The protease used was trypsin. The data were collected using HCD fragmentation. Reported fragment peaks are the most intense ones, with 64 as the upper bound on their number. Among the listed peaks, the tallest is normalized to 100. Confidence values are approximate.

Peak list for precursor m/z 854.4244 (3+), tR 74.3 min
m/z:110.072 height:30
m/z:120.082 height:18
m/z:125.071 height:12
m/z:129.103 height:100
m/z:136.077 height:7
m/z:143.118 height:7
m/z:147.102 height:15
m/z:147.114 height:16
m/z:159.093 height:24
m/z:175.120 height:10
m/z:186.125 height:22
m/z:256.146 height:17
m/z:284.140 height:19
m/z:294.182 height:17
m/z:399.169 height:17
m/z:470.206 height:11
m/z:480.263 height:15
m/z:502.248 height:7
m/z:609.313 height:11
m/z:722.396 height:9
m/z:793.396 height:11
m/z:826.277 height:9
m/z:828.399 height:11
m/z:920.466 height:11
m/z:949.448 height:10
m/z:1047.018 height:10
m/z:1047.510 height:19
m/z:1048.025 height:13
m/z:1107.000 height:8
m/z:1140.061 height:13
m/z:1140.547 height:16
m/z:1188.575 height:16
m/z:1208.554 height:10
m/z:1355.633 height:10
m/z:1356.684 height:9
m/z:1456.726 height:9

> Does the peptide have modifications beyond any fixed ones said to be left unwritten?
No, none.

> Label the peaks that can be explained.
147.114 y1; 294.182 y2; 480.263 y3; 609.313 y4; 722.396 y5; 1208.554 y9; 1355.633 y10; 1047.018 y17^2; 1140.061 y18^2; 1188.575 y19^2; 186.125 b2; 129.103 y1-H2O; 399.169 PWD internal; 470.206 PWDA internal; 110.072 immonium H; 120.082 immonium F; 159.093 immonium W

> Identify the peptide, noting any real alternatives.
* GKPWDAVLTHTFNDEQIEWFK [0.99]

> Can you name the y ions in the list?
y1, y2, y3, y4, y5, y9, y10, y17, y18 and y19.

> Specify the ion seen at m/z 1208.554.
The signal at m/z 1208.554 is annotated y9: the last 9 residues (NDEQIEWFK), charge 1+.

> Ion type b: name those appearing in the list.
b2.